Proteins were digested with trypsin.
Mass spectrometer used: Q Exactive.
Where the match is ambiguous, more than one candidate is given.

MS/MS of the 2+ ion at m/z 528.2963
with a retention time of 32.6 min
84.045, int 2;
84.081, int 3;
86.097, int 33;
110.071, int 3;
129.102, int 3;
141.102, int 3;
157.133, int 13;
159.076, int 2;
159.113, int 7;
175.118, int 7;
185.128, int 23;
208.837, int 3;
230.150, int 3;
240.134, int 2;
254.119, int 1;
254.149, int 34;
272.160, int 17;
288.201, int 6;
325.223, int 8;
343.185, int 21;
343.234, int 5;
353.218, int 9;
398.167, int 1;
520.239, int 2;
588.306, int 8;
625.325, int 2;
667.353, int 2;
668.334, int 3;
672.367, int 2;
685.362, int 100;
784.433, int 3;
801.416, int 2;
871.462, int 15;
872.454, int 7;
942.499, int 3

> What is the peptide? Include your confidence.
IASVPGGGELR
Probability correct: 99%

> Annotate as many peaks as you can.
685.362 [y7], 254.149 [b3-H2O], 86.097 [Imm-L/I], 185.128 [b2], 343.185 [y7 2+], 272.160 [b3], 871.462 [y9], 157.133 [a2], 353.218 [b4-H2O], 588.306 [y6], 175.118 [y1], 288.201 [y2], 942.499 [y10], 668.334 [y7-NH3], 784.433 [y8], 667.353 [y7-H2O], 84.045 [Imm-E-H2O], 159.076 [internal-AS], 398.167 [internal-PGGGE]

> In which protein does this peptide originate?
Anion-transporting ATPase (RAM_45410, A0A9R0P726), residues 73 to 83.

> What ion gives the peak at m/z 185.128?
m/z 185.128 is assigned as b2, that is, the first 2 residues (IA), charge 1+.